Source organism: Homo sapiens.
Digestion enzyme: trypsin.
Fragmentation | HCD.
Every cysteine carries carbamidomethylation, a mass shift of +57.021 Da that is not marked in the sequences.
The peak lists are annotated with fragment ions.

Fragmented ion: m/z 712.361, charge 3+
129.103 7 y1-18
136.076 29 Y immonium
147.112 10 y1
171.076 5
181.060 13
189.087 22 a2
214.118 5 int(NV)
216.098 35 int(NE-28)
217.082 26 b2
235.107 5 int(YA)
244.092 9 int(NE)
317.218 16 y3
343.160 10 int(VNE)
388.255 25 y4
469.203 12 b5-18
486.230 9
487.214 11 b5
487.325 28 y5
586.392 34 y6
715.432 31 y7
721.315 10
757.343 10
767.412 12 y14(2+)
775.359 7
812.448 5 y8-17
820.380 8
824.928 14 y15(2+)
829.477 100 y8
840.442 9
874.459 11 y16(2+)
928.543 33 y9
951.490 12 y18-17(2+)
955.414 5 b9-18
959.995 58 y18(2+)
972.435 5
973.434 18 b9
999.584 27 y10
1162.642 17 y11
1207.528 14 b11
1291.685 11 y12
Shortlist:
* SQ[Deamidated]GNVDNKEYAVNEVVAGIK | 90%
* SQGNVDNKEYAVNEVVAGIK via the M+1 peak | 5%
The extra dalton could be deamidation or an isotope peak.
Mods: deamidation on Q2
Chemical formula: C91H147N25O34
Monoisotopic mass: 2134.0542 Da
Backbone bonds with an ion: 15 of 19
Protein: Mortality factor 4-like protein 2 (MORF4L2, Q15014)
Position in protein: 168-187
Organism: Homo sapiens
Precursor neutral mass: 2134.061 Da
Residues the ladder does not order: S1-Q2, G3-N4, N7-K8, G18-I19